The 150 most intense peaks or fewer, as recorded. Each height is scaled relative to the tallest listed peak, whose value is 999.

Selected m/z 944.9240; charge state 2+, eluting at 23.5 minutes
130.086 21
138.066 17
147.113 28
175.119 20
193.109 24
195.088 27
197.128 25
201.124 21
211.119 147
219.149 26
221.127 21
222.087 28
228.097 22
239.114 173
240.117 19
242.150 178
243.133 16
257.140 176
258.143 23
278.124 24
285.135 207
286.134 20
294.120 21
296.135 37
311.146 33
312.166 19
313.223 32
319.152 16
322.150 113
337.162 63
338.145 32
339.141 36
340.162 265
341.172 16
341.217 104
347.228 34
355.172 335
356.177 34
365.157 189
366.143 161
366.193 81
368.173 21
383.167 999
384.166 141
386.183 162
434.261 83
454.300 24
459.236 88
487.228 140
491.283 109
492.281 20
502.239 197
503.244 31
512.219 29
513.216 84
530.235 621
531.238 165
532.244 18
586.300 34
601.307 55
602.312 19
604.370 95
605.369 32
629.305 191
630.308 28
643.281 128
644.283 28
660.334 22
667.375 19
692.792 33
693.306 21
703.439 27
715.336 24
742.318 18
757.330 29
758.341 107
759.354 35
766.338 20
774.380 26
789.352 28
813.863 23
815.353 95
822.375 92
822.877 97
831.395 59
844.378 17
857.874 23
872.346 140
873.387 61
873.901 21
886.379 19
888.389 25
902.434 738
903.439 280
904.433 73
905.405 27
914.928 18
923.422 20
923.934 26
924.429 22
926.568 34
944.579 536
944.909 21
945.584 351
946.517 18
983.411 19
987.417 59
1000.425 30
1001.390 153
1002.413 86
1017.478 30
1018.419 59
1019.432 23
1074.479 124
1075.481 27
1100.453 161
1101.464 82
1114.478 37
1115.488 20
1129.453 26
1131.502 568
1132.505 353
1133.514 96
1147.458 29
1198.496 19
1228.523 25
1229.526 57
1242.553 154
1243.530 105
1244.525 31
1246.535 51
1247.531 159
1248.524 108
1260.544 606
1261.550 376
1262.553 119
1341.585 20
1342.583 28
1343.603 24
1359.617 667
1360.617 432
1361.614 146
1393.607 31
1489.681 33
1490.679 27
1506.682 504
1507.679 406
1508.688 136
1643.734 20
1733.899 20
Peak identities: 660.334 = y5, 774.380 = y6 +N, 831.395 = y7 +G, 902.434 = y8 +A, 1074.479 = y10 +GD, 1131.502 = y11 +G, 1260.544 = y12 +E, 1359.617 = y13 +V, 1506.682 = y14 +F, 1643.734 = y15 +H, 822.375 = y15++, 383.167 = b3 +[Carbamyl]-TTH, 530.235 = b4 +F, 629.305 = b5 +V, 758.341 = b6 +E, 987.417 = b9 +GGD, 1229.526 = b12 +AGN, 693.306 = b13++ +R, 242.150 = y2-H2O, 243.133 = y2-NH3, 1000.425 = y9-NH3, 1114.478 = y11-NH3, 1243.530 = y12-NH3, 1342.583 = y13-NH3, 813.863 = y15-NH3++, 228.097 = b2-H2O, 365.157 = b3-H2O, 512.219 = b4-H2O, 355.172 = a3, 502.239 = a4, 601.307 = a5, 211.119 = int TH-CO, 239.114 = int TH, 257.140 = int HF-CO, 285.135 = int HF, 368.173 = int THF-H2O, 386.183 = int THF, 240.117 = int TH iso1, 258.143 = int HF-CO iso1, 356.177 = a3 iso1, 503.244 = a4 iso1, 531.238 = b4 iso1, 532.244 = b4 iso2, 602.312 = a5 iso1, 630.308 = b5 iso1, 822.877 = y15++ iso1, 903.439 = y8 iso1, 1075.481 = y10 iso1, 1115.488 = y11-NH3 iso1, 1132.505 = y11 iso1, 1133.514 = y11 iso2, 1244.525 = y12-NH3 iso1, 1261.550 = y12 iso1, 1262.553 = y12 iso2, 1360.617 = y13 iso1, 1361.614 = y13 iso2, 1507.679 = y14 iso1, 1508.688 = y14 iso2
Top candidate: [Carbamyl]-TTHFVEGGDAGNREDQI
Probability: 0.99
Modifications: carbamylation on the N-terminus
Precursor error: -0.7 ppm
Cleavages seen: 11 of 16
Protein match: Large ribosomal subunit protein uL30 (RPL7, P18124)
Position in protein: 224-240
Protein's organism: Homo sapiens

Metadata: Source organism: Homo sapiens. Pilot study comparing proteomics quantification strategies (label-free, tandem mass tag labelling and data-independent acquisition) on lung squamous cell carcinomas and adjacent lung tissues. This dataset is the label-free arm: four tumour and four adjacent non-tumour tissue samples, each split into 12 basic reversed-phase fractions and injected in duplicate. Conditions of this sample: material: lung tissue; clinical group: lung squamous cell carcinoma tumor; method: label-free LC-MS/MS, Q Exactive, basic reversed-phase fractionation; fraction: bRPLC fraction 09. The data were collected using HCD fragmentation.